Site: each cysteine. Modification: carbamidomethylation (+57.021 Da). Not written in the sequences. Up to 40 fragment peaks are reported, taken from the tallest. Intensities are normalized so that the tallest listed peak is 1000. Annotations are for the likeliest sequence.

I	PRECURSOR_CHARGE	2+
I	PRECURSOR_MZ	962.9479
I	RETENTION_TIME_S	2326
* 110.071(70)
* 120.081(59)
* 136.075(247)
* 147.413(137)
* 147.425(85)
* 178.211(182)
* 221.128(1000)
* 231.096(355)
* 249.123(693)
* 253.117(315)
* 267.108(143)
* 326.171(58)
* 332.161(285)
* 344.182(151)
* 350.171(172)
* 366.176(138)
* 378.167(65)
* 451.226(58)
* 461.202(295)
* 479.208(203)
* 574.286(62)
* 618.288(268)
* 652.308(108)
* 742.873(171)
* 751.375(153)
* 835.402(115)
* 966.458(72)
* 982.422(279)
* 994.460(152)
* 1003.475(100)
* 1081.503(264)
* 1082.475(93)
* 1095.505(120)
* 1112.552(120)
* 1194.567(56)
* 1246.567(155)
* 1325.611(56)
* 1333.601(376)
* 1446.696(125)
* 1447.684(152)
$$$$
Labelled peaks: 253.117 [y2], 618.288 [y5], 1003.475 [y9], 1246.567 [y11], 1333.601 [y12], 1446.696 [y13], 249.123 [b2], 350.171 [b3], 479.208 [b4], 332.161 [b3-H2O], 461.202 [b4-H2O], 574.286 [b5-H2O], 221.128 [a2], 231.096 [internal TE], 267.108 [internal HE], 326.171 [internal TEL-H2O], 344.182 [internal TEL], 366.176 [internal HEV], 378.167 [internal FTE], 451.226 [internal ALHE], 110.071 [immonium H], 120.081 [immonium F], 136.075 [immonium Y], 1447.684 [y13 M+1]
Proposed peptides:
- TFTELSNENSALHEVYA	high
PTMs: none
Molecular formula: C84H125N21O31
Monoisotopic mass: 1923.8850 Da
Mass error: -2.0 ppm
Matched intensity: 72%
Precursor neutral mass: 1923.881 Da
Residues the ladder does not order: T1-F2, N7-E8, N9-L12, H13-V15, Y16-A17

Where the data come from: Conditions of this sample: run type: standard; material: synthetic tryptic peptide pool. Instrument = Orbitrap Fusion ETD; fragmentation = HCD. The peptides are synthetic standards.